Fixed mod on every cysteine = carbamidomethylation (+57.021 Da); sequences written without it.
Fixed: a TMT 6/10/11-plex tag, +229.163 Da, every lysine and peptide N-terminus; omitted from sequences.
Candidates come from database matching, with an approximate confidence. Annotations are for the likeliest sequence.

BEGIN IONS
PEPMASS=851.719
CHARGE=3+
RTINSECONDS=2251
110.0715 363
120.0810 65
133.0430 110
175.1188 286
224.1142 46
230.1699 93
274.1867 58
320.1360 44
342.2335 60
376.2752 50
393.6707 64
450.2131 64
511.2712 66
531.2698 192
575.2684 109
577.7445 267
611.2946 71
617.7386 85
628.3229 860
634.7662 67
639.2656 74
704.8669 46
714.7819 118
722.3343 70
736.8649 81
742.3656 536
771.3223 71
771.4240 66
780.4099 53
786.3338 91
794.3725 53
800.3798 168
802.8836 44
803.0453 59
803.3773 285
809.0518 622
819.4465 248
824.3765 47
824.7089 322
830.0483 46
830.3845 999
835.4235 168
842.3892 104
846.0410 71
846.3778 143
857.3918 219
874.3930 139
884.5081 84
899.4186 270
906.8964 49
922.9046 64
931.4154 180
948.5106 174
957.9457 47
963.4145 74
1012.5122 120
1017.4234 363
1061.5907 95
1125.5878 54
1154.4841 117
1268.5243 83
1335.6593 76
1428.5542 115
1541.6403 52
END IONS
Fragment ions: y1 +R 175.1188; y2 +V 274.1867; y4 +PC 531.2698; y5 +P 628.3229; y6 +N 742.3656; y7 +D 857.3918; y8 +C 1017.4234; y9 +H 1154.4841; y9^2 577.7445; y10 +N 1268.5243; y10^2 634.7662; y11 +C 1428.5542; y11^2 714.7819; y12 +L 1541.6403; y12^2 771.3223; y15^2 +FLL 957.9457; b3 +M(+15.99)M(+15.99)D 639.2656; b4 +F 786.3338; b5 +L 899.4186; b6 +L 1012.5122; b7 +L 1125.5878; b13^2 963.4145; y5-17 611.2946; b3-64 575.2684; b4-64 722.3343; b5-64 835.4235; b6-64 948.5106; b7-64 1061.5907; b9-64 1335.6593; parent-64^3 830.3845; parent-17^3 846.0410; imm H 110.0715; imm F 120.0810; imm C(cam) 133.0430; tag ion 230.1699; parent-17^3 isotope 846.3778
Top hit: M(+15.99)M(+15.99)DFLLLCNHCDNPPCVR 99%
Calculated mass: 2552.1306 Da; Share of listed intensity explained: 68%; Backbone bonds with an ion: 14 of 17; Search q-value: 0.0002; Order not shown by the fragments: M1-D3, P15-C16

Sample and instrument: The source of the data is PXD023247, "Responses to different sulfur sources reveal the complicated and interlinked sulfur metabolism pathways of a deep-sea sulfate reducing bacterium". organism=Oceanidesulfovibrio marinus. Recorded for this sample: run type: fraction series; strain: CS1; material: cells. Proteins were proteolysed with trypsin. Which instrument and fragmentation? Q Exactive Plus and HCD.